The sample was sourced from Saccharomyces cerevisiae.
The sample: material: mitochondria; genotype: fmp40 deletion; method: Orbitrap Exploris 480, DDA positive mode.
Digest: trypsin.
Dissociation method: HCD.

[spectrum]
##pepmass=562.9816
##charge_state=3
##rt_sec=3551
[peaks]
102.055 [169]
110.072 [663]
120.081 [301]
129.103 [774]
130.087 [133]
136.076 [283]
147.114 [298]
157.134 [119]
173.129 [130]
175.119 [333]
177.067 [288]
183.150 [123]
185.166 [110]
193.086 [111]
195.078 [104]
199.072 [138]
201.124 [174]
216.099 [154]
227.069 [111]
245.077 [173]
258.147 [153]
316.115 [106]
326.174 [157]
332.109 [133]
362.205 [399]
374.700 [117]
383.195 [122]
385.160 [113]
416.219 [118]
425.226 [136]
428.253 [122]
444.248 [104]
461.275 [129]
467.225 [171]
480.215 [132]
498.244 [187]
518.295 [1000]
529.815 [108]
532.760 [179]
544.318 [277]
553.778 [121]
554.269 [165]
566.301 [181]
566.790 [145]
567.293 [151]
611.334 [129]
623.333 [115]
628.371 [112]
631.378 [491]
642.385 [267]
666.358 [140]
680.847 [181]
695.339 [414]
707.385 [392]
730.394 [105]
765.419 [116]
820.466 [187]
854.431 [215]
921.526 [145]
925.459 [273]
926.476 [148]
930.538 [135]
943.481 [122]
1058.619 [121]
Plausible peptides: {"EDALSLKDALLGVSQK": "99%"}
Modifications: none
Share of listed intensity explained: 39%
From protein: Mitochondrial outer membrane protein OM45 (OM45, P16547)
Measured neutral mass: 1685.923 Da
Order not fixed by the main ion series: E1-D2, L4-L6, D8-A9, S14-Q15
Annotation:
147.114 → y1
362.205 → y3
461.275 → y4
518.295 → y5
631.378 → y6
930.538 → y9
1058.619 → y10
529.815 → y10++
245.077 → b2
316.115 → b3
943.481 → b9
129.103 → y1-H2O
130.087 → y1-NH3
258.147 → y2-NH3
444.248 → y4-NH3
227.069 → b2-H2O
854.431 → b8-H2O
925.459 → b9-H2O
102.055 → a1
428.253 → internal LKDA